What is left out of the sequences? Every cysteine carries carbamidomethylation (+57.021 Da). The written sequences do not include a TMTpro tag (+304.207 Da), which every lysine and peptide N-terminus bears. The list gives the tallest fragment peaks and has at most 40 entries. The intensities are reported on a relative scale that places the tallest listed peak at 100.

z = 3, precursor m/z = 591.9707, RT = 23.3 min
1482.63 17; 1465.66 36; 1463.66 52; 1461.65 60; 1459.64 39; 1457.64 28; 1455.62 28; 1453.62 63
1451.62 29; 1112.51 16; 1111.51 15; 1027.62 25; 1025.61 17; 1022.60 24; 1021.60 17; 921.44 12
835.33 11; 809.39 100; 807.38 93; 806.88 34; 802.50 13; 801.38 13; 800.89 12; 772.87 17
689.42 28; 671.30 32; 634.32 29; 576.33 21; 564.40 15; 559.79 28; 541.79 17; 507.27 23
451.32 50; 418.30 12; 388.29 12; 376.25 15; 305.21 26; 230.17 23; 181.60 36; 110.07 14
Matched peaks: no ion series assigned
Candidate: none found

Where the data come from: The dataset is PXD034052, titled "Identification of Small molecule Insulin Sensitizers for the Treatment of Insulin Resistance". The sample under study is from Mus musculus. Conditions of this sample: multiplex: pooled TMTpro-16plex channels of mixed experimental conditions. Protein digestion was performed with trypsin. Fragmentation: HCD; instrument: Orbitrap Eclipse.